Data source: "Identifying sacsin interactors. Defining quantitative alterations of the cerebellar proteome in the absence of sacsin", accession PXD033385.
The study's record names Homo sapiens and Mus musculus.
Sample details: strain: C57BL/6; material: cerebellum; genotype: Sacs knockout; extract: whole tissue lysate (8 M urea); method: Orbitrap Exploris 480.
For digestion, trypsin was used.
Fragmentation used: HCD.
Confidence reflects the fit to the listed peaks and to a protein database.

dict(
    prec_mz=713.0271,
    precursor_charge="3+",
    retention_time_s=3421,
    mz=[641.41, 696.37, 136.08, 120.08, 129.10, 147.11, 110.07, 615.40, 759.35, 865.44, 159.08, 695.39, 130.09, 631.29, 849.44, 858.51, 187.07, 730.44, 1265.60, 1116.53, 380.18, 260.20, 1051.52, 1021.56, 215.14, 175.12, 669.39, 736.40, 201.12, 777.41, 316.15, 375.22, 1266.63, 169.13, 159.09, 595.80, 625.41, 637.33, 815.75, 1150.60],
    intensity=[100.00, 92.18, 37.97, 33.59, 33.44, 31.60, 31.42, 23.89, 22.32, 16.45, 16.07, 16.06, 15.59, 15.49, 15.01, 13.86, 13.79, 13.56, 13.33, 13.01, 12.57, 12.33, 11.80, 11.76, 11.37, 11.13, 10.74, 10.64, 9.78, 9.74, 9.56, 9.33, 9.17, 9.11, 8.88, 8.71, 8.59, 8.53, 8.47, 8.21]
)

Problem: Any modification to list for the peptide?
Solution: Yes, the peptide carries oxidation on M3.

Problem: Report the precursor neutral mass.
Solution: The m/z less the proton mass (1.00728), all multiplied by 3, is 2136.059 Da.

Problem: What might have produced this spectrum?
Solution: ARM(+15.99)QQQLDEYQELLDIK 0.99

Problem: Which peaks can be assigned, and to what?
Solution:
129.10 → y1-H2O
130.09 → y1-NH3
136.08 → imm(Y)
147.11 → y1
260.20 → y2
316.15 → b5 2+
375.22 → y3
380.18 → b6 2+
631.29 → b5
730.44 → y6
759.35 → b6
858.51 → y7
1021.56 → y8
1116.53 → b9
1150.60 → y9
1265.60 → y10
Likely interfering peptide: DDGSWEVIEGYR/2 at m/z 713.31, with y1 175.12, y5 637.33, y6 736.40, y7 865.44, y8 1051.52